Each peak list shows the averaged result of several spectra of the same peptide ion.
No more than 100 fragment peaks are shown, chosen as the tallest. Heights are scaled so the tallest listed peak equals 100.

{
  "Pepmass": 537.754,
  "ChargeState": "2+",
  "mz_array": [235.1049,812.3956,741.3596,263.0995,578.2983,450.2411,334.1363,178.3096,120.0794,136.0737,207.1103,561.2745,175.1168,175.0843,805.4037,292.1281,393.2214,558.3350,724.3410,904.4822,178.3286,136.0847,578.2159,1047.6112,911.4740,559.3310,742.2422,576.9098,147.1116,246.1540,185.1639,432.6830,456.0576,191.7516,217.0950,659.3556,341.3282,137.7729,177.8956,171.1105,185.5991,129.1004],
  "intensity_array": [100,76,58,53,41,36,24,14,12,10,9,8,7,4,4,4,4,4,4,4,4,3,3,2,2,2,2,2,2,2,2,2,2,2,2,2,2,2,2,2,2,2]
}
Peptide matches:
* DFAYQGFAR, very high
Chemical formula: C50H67N13O14; Share of listed intensity explained: 83%; Species: Escherichia coli
Fragment ions:
- imm(F), 120.0794
- imm(Y), 136.0737
- y1, 175.1168
- a2, 235.1049
- y2, 246.1540
- b2, 263.0995
- int(YQ), 292.1281
- b3, 334.1363
- y3, 393.2214
- y4, 450.2411
- y5-NH3, 561.2745
- y5, 578.2983
- y6, 741.3596
- y7, 812.3956

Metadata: Derived from Escherichia coli. The peptide ions were fragmented by HCD.